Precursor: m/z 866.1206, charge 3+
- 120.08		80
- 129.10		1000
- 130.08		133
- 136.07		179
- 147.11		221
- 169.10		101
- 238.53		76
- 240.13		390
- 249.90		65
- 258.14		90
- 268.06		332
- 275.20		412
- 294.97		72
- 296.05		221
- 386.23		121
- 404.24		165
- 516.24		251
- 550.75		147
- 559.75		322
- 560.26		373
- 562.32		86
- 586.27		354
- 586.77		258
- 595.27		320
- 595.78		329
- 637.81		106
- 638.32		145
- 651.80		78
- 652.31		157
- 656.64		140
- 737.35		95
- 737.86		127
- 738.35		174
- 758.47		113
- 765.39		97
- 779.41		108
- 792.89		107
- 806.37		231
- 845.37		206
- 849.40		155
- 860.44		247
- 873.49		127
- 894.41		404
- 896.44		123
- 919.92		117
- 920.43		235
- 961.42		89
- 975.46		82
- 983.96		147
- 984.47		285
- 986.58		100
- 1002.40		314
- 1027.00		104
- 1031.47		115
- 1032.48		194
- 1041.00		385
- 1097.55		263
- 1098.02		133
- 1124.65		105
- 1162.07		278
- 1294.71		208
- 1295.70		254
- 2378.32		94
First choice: RYVSSATEHSAIGNHIDQLIEKK (prob. 99%)
Mods: none
Formula: C112H182N34O37
Precursor mass error: -0.2 ppm
Matched intensity: 57%
Bond coverage: 14 of 22
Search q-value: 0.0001
Fragment assignments: y1 at 147.11; y2 at 275.20; y3 at 404.24; y6 at 758.47; y7 at 873.49; y8 at 986.58; y9++ at 562.32; y11 at 1294.71; b7 at 765.39; b8 at 894.41; b9 at 1031.47; b9++ at 516.24; b10++ at 559.75; b11++ at 595.27; b12++ at 651.80; b14++ at 737.35; b17++ at 919.92; b18++ at 983.96; y1-H2O at 129.10; y1-NH3 at 130.08; y3-H2O at 386.23; b10-H2O++ at 550.75; b11-H2O++ at 586.27; b11-NH3++ at 586.77; b18-NH3++ at 975.46; precursor-NH3+++ at 860.44; Imm-Y at 136.07; b10++ isotope at 560.26; b11++ isotope at 595.78; b17++ isotope at 920.43; b18++ isotope at 984.47

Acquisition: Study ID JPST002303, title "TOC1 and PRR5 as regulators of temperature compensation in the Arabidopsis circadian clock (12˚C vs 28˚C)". Sampled organism(s): Arabidopsis thaliana. Enzyme: trypsin. Mass spectrometer: Orbitrap Exploris 480. Fragmentation method: HCD.